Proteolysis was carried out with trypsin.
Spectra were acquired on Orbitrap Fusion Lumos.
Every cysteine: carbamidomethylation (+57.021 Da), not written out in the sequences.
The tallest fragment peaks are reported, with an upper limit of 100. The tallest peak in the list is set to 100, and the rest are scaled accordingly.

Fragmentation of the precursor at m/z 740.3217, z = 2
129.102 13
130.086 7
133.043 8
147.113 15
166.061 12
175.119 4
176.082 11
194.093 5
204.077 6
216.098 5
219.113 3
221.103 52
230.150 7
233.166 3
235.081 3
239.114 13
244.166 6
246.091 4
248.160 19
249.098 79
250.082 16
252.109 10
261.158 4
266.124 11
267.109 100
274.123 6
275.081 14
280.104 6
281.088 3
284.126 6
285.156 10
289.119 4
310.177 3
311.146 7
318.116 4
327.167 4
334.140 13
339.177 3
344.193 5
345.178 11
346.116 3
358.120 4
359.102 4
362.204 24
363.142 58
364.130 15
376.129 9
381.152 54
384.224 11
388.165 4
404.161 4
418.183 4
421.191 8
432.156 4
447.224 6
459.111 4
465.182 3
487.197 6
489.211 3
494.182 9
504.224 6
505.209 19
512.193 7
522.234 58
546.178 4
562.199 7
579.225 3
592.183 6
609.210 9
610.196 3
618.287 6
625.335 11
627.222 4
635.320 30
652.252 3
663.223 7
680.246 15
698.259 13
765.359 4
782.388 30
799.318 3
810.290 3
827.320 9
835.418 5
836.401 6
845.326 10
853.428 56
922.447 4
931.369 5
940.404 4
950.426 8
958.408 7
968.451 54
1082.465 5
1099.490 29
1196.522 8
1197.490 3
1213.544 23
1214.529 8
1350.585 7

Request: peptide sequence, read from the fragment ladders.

The 2+ precursor ion, m/z 740.3217, has neutral mass 1478.629 Da.

y ladder, read from the C-terminal end, beginning with water plus a proton (19.018):
y1 147.113: +128.095 = K
y2 248.160: +101.047 = T
y3 362.204: +114.044 = N
y4 522.234: +160.030 = C(+57.02)
y5 635.320: +113.086 = L/I
y6 782.388: +147.068 = F
y7 853.428: +71.040 = A
y8 968.451: +115.023 = a gap consistent with D
y9 1099.490: +131.039 = M
y10 1213.544: +114.054 = N
y11 1350.585: +137.041 = H
Gap from the last y ion to MH+: 129.05 = E

b ions read from the N-terminal end; the starting point is a proton (1.007):
b2 267.109: +266.102 = a gap that fits E + H (order open)
b3 381.152: +114.043 = N
b4 512.193: +131.041 = M
b5 627.222: +115.029 = a gap consistent with D
b6 698.259: +71.037 = A
b7 845.326: +147.067 = F
b8 958.408: +113.082 = L/I

The steps fix EHNM{115.029}AFLCNTK, where a mass stands for residues that they leave open. L is written for L/I.

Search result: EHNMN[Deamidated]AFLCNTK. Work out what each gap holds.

- N[Deamidated]: calculated 115.027, observed 115.029
Peptide mass: 1478.628 Da (calculated).

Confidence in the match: 0.99
Identified fragments:
267.109 → b2
249.098 → b2-H2O
522.234 → y4
363.142 → b3-H2O
853.428 → y7
381.152 → b3
968.451 → y8
635.320 → y5
782.388 → y6
1099.490 → y9
362.204 → y3
1213.544 → y10
505.209 → y4-NH3
248.160 → y2
680.246 → b6-H2O
147.113 → y1
364.130 → b3-NH3
275.081 → internal CN
334.140 → internal N[Deamidated]AF
239.114 → a2
129.102 → y1-H2O
698.259 → b6
345.178 → y3-NH3
252.109 → internal HN
845.326 → b7
609.210 → b5-H2O
494.182 → b4-H2O
827.320 → b7-H2O
376.129 → internal CNT
133.043 → C(cam) immonium
421.191 → internal FLC
958.408 → b8
130.086 → y1-NH3
230.150 → y2-H2O
1350.585 → y11
512.193 → b4
504.224 → y4-H2O
274.123 → internal LC
836.401 → y7-NH3
447.224 → internal N[Deamidated]AFL
618.287 → y5-NH3
216.098 → internal NT
835.418 → y7-H2O
1082.465 → y9-NH3
344.193 → y3-H2O
765.359 → y6-NH3
358.120 → internal CNT-H2O
940.404 → b8-H2O
627.222 → b5
246.091 → internal NM
388.165 → internal LCN
432.156 → internal NMN[Deamidated]A
261.158 → internal FL
219.113 → internal AF
489.211 → internal LCNT
233.166 → internal FL-CO
465.182 → internal MN[Deamidated]AF
610.196 → b5-NH3